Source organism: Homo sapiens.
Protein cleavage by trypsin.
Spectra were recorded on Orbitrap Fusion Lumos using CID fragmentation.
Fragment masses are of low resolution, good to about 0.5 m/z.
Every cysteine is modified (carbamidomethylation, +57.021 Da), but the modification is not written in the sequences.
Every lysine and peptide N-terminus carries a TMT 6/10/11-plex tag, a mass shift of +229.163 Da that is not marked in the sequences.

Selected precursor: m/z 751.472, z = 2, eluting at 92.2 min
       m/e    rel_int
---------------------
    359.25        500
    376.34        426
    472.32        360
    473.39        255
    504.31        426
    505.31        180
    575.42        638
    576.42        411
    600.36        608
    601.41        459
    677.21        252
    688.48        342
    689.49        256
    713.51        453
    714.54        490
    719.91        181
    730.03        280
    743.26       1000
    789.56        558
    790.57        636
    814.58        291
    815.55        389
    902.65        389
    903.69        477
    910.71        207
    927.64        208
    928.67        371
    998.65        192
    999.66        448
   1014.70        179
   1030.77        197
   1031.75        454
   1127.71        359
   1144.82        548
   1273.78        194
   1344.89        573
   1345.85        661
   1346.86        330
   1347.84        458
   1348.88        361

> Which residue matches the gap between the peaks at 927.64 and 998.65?
Gap of 71.01 observed, consistent with residue mass 71.04 for alanine (A).

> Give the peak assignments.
[(376.34, "y1"), (504.31, "y2"), (575.42, "y3"), (688.48, "y4"), (789.56, "y5"), (902.65, "y6"), (1030.77, "y7"), (359.25, "b1"), (472.32, "b2"), (600.36, "b3"), (713.51, "b4"), (814.58, "b5"), (927.64, "b6"), (998.65, "b7"), (910.71, "b6-NH3"), (505.31, "y2+i")]

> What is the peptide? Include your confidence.
ELQLTLAQK
Confidence: very strong
Other possibilities: none in contention

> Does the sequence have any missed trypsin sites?
There are none.

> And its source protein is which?
Centrosome-associated protein CEP250 (CEP250, Q9BV73), residues 2098 to 2106.

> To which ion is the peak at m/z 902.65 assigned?
The ion y6 accounts for m/z 902.65: the last 6 residues (LTLAQK), charge 1+.

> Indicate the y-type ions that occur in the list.
y1, y2, y3, y4, y5, y6 and y7.